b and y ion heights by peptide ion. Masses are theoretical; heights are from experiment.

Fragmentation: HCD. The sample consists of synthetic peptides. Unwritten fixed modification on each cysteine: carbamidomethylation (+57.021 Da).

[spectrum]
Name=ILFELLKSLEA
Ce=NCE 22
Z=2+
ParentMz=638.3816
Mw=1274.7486
219.098|16.0 "y2+";
227.175|68.0 "b2+";
374.244|11.0 "b3+";
419.214|5.0 "y4+";
503.286|20.0 "b4+";
525.297|30.0 "y9++";
547.309|27.0 "y5+";
581.840|6.0 "y10++";
593.858|31.0 "b10++";
616.370|23.0 "b5+";
660.393|32.0 "y6+";
729.455|24.0 "b6+";
773.477|26.0 "y7+";
857.549|4.0 "b7+";
902.519|30.0 "y8+";
944.582|9.0 "b8+";
1049.588|100.0 "y9+";
1057.666|27.0 "b9+";
1162.672|7.0 "y10+";
1186.708|8.0 "b10+"

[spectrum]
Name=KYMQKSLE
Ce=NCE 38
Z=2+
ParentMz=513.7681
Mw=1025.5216
148.060|100.0 "y1+";
261.145|52.4 "y2+";
292.166|28.6 "b2+";
440.241|19.1 "b7++";
476.271|100.0 "y4+";
551.265|28.6 "b4+";
604.330|19.1 "y5+";
679.360|23.8 "b5+";
735.371|38.1 "y6+";
766.392|19.1 "b6+";
898.434|23.8 "y7+"

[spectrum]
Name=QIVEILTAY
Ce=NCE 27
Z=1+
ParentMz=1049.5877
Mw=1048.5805
182.081|3.0 "y1+";
242.150|28.0 "b2+";
253.118|3.0 "y2+";
341.218|22.0 "b3+";
354.166|4.0 "y3+";
467.250|5.0 "y4+";
470.261|96.0 "b4+";
580.334|4.0 "y5+";
583.345|100.0 "b5+";
696.429|38.0 "b6+";
797.477|18.0 "b7+";
868.514|11.0 "b8+"

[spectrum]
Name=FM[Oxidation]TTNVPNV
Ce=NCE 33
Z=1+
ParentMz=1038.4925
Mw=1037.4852
232.129|15.0 "y2+";
295.111|89.0 "b2+";
329.182|100.0 "y3+";
396.159|33.0 "b3+";
428.250|14.0 "y4+";
497.206|9.0 "b4+";
611.249|34.0 "b5+";
710.318|49.0 "b6+"

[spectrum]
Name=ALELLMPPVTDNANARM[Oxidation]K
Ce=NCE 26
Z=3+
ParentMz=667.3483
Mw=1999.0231
185.128|12.0 "b2+";
314.171|14.0 "b3+";
427.255|12.0 "b4+";
468.222|1.0 "y8++";
540.339|6.0 "b5+";
616.806|4.0 "y11++";
665.333|100.0 "y12++";
671.380|3.0 "b6+";
730.853|45.0 "y13++";
787.395|22.0 "y14++";
820.409|2.0 "y7+";
843.937|12.0 "y15++";
908.458|11.0 "y16++";
935.436|1.0 "y8+";
1232.605|2.0 "y11+";
1329.658|2.0 "y12+"

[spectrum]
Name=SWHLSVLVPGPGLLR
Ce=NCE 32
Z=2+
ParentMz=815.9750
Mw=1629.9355
175.119|11.0 "y1+";
288.203|1.0 "y2+";
411.178|82.0 "b3+";
524.262|21.0 "b4+";
555.361|2.0 "y5+";
611.294|16.0 "b5+";
612.383|3.0 "y6+";
679.419|20.0 "y13++";
709.436|100.0 "y7+";
808.504|34.0 "y8+";
823.446|19.0 "b7+";
921.588|52.0 "y9+";
1020.656|23.0 "y10+";
1107.688|88.0 "y11+";
1220.772|45.0 "y12+";
1357.831|3.0 "y13+"

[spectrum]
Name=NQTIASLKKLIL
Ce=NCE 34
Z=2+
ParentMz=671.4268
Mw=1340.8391
132.102|22.0 "y1+";
243.109|100.0 "b2+";
245.186|22.0 "y2+";
344.156|64.0 "b3+";
457.241|5.0 "b4+";
486.365|18.0 "y4+";
549.338|9.0 "b10++";
605.880|9.0 "b11++";
614.460|9.0 "y5+";
727.544|8.0 "y6+";
814.576|12.0 "y7+";
885.613|26.0 "y8+";
984.584|6.0 "b9+";
998.697|11.0 "y9+";
1097.668|11.0 "b10+";
1099.745|11.0 "y10+"

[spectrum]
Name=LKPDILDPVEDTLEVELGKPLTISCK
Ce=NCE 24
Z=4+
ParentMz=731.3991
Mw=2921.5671
242.186|13.4 "b2+";
394.175|5.2 "y3+";
398.234|12.4 "b7++";
409.726|5.2 "y7++";
446.761|14.4 "b8++";
454.266|4.1 "b4+";
496.295|6.2 "b9++";
502.284|5.2 "y9++";
558.826|6.2 "y10++";
560.816|8.2 "b10++";
567.350|5.2 "b5+";
608.307|5.2 "y5+";
618.330|8.2 "b11++";
623.347|12.4 "y11++";
668.853|5.2 "b12++";
672.881|18.6 "y12++";
680.434|5.2 "b6+";
702.384|4.1 "b19+++";
710.045|29.9 "y19+++";
737.403|36.1 "y13++";
789.917|4.1 "b14++";
793.945|28.9 "y14++";
795.461|40.2 "b7+";
818.444|13.4 "y7+";
844.469|18.6 "y15++";
892.514|10.3 "b8+";
894.470|17.5 "y24+++";
901.982|32.0 "y16++";
966.503|100.0 "y17++";
991.582|10.3 "b9+";
1003.560|6.2 "y9+";
1016.038|7.2 "y18++";
1064.564|23.7 "y19++";
1122.077|6.2 "y20++";
1245.687|4.1 "y11+"

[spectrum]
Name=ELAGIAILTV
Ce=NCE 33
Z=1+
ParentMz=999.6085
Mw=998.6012
219.134|11.0 "y2+";
243.134|19.0 "b2+";
314.171|27.0 "b3+";
332.218|3.0 "y3+";
371.193|55.0 "b4+";
484.277|42.0 "b5+";
555.314|100.0 "b6+";
668.398|25.0 "b7+";
781.482|2.0 "b8+"